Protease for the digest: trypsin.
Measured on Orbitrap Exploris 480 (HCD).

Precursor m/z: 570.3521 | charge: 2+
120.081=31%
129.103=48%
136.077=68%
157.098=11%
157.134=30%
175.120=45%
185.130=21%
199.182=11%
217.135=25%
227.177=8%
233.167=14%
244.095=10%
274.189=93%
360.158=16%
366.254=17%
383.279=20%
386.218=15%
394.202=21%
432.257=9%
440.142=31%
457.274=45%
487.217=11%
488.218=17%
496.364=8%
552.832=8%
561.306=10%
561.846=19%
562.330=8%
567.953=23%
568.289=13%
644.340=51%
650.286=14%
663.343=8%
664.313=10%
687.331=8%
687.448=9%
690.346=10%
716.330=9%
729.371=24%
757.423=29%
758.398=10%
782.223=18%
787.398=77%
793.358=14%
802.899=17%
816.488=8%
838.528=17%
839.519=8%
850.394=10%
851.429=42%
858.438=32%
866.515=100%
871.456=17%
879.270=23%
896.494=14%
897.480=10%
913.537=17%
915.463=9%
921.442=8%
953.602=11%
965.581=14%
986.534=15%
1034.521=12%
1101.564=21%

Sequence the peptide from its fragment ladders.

The uncharged mass of the precursor at m/z 570.3521 (2+) is 1138.690 Da.

From a start of water plus a proton (19.018), the y ions read from the C-terminal end:
y1 175.120: +156.102 = R
y2 274.189: +99.069 = V
y(n) 644.340: +370.151 = a gap, not read here
y(n) 757.423: +113.083 = L/I
What remains between the final y ion and the whole peptide (MH+)? 382.27 = a gap, not read here

We read the b series from the N-terminus, starting from a proton (1.007):
b2 227.177: +226.170 = a mass that would fit L/I + L/I
b3 383.279: +156.102 = R
b4 496.364: +113.085 = L/I
b(n) 866.515: +370.151 = a gap, not read here
b(n) 965.581: +99.066 = V
End of the b ladder to MH+ - H2O: 156.11 = R

The steps fix <226.170>RL<370.151>VR, where a mass stands for residues that they leave open. Leu and Ile weigh the same, so both are written L.

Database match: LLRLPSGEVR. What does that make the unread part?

226.170: LL, 226.168 by calculation
370.151: PSGE, 370.149 by calculation
Peptide mass: 1138.682 Da (calculated).

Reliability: confident
What each peak is: 175.12 = y1, 199.18 = a2, 227.18 = b2, 274.19 = y2, 366.25 = b3-NH3, 383.28 = b3, 496.36 = b4, 644.34 = y6, 757.42 = y7, 866.52 = b8, 896.49 = y8-NH3, 965.58 = b9